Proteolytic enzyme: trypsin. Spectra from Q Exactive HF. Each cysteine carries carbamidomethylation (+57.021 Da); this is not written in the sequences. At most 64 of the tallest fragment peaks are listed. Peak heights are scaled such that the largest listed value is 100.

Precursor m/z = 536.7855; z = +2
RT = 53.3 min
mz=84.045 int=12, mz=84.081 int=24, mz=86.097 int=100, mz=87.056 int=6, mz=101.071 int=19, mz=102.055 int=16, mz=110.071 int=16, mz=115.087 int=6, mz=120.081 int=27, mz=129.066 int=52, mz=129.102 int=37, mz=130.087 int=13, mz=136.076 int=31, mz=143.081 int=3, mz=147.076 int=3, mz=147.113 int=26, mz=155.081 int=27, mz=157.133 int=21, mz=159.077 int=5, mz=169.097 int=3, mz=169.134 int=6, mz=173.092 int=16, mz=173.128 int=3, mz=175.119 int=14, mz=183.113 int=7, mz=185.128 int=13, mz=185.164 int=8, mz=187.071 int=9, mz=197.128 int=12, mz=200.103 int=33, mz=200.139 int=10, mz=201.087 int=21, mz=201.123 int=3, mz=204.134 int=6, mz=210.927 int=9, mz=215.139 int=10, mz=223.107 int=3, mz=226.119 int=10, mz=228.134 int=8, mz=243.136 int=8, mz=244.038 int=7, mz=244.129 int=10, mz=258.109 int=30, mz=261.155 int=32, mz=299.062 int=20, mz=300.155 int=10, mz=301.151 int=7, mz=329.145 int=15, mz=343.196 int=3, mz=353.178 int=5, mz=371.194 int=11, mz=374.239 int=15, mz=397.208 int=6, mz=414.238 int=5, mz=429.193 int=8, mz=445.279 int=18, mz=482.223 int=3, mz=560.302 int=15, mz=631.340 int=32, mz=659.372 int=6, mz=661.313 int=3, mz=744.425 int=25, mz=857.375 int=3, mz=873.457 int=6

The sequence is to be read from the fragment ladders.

Precursor neutral mass is 1071.556 Da (m/z 536.7855, charge state 2+).

Reading the y ions from the C-terminus, with water plus a proton (19.018) as the start:
y1 147.113: +128.095 = K
y2 261.155: +114.042 = N
y3 374.239: +113.084 = L/I
y4 445.279: +71.040 = A
y5 560.302: +115.023 = D
y6 631.340: +71.038 = A
y7 744.425: +113.085 = L/I
Difference between MH+ and the last y ion: 328.14 = residues not identified by this step

Take a proton (1.007) as the start and read the b series from the N-terminus:
b(n) 129.066: +128.059 = perhaps Q, or A + G (order unknown)
b(n) 200.103: +71.037 = A
b(n) 329.145: +129.042 = E

Result: [128.059]AELADALNK, incomplete where a mass is shown. Read L as L or I.

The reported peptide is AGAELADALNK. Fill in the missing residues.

128.059 Da is AG, whose residues add up to 128.059.
Total: 1071.556 Da calculated, 1071.556 Da from the precursor.

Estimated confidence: 95%
Annotation: 86.097 [immonium L/I]; 129.066 [b2]; 129.102 [y1-H2O]; 200.103 [b3]; 631.340 [y6]; 261.155 [y2]; 258.109 [int(GAE)]; 147.113 [y1]; 744.425 [y7]; 84.081 [immonium K-NH3]; 201.087 [int(AE)]; 157.133 [int(LA-CO)]; 101.071 [a2]; 445.279 [y4]; 102.055 [immonium E]; 173.092 [int(AE-CO)]; 374.239 [y3]; 560.302 [y5]; 329.145 [b4]; 130.087 [y1-NH3]; 185.128 [int(LA)]; 84.045 [immonium E-H2O]; 371.194 [int(GAEL)]; 300.155 [int(LAD)]; 215.139 [int(EL-CO)]; 244.129 [y2-NH3]; 200.139 [int(LN-CO)]; 187.071 [int(AD)]; 228.134 [int(LN)]; 429.193 [int(ELAD)]; 243.136 [int(EL)]; 301.151 [a4]; 87.056 [immonium N]; 159.077 [int(AD-CO)]